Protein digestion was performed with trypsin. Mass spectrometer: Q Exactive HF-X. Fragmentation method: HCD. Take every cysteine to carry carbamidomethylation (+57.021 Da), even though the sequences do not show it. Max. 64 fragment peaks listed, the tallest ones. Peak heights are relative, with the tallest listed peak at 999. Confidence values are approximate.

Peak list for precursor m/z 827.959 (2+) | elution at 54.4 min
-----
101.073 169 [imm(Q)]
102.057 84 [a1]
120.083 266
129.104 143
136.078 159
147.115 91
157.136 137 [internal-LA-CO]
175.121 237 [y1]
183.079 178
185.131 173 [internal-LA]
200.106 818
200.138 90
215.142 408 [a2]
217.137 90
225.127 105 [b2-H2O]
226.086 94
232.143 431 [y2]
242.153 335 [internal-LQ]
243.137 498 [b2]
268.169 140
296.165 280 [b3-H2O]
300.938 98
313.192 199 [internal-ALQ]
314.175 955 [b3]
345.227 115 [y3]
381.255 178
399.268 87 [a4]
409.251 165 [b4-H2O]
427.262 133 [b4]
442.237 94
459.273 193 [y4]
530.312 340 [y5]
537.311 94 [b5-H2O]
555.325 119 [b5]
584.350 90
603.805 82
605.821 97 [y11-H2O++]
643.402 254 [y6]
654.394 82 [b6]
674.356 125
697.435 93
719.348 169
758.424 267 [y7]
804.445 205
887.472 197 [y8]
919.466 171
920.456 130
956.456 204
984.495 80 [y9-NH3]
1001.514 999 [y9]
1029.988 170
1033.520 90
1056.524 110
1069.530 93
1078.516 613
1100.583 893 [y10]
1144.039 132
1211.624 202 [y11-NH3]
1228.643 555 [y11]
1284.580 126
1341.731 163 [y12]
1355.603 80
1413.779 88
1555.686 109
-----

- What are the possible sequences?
  ELALQVNEDIANIGR
Assignment confidence: 90%

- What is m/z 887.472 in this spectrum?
  m/z 887.472 is due to y8, that is, the last 8 residues (EDIANIGR), charge 1+.

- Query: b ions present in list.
  b2, b3, b4, b5 and b6.

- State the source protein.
  ATP-dependent RNA helicase DbpA (dbpA, A0AAW9K190, Carnobacterium maltaromaticum), residues 83 to 97.